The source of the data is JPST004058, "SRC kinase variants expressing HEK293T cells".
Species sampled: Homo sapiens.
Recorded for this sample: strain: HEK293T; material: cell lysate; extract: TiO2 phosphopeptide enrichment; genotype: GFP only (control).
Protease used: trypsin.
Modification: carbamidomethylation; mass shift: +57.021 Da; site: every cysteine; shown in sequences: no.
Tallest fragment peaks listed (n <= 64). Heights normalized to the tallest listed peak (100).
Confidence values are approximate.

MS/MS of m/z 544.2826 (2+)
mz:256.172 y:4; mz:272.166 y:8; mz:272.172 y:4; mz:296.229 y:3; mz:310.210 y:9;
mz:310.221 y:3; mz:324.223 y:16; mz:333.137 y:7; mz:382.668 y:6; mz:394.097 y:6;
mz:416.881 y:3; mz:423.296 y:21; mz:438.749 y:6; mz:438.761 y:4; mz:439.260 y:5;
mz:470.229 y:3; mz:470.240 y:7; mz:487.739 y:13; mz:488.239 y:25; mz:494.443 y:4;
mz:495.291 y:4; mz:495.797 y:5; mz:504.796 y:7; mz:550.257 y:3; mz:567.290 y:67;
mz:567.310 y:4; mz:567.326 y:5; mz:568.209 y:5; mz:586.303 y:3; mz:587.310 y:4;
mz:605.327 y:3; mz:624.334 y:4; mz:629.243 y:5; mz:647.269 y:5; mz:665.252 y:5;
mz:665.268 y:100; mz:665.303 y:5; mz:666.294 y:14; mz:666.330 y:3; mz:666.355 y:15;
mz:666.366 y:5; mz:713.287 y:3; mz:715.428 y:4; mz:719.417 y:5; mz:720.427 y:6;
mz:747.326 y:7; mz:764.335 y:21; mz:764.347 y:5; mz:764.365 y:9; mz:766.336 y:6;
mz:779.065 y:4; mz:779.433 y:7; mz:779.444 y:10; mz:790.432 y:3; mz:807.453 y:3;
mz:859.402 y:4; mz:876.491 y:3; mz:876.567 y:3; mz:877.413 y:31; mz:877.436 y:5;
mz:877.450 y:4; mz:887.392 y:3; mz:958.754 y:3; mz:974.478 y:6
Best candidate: LPLVPES[+79.9663]PR (confidence 99%)
Modified residues: phosphorylation on S7
Molecular formula: C46H79N12O16P
Theoretical neutral mass: 1086.5475 Da
Organism: Homo sapiens
Stretches of unproven order: E6-S7, P8-R9
Peak assignments:
y2: 272.172
a3: 296.229
PLV internal: 310.210
b3: 324.223
y5^2: 333.137
y6^2: 382.668
b4: 423.296
y8-98^2: 438.749
y4-98: 470.240
y8^2: 487.739
precursor-98^2: 495.291
precursor-98^2 iso1: 495.797
y5-98: 567.290
y4: 568.209
y5: 665.268
y6-98: 666.355
y6: 764.335
y7-98: 779.444
y7-18: 859.402
y8-98: 876.491
y7: 877.413
y8: 974.478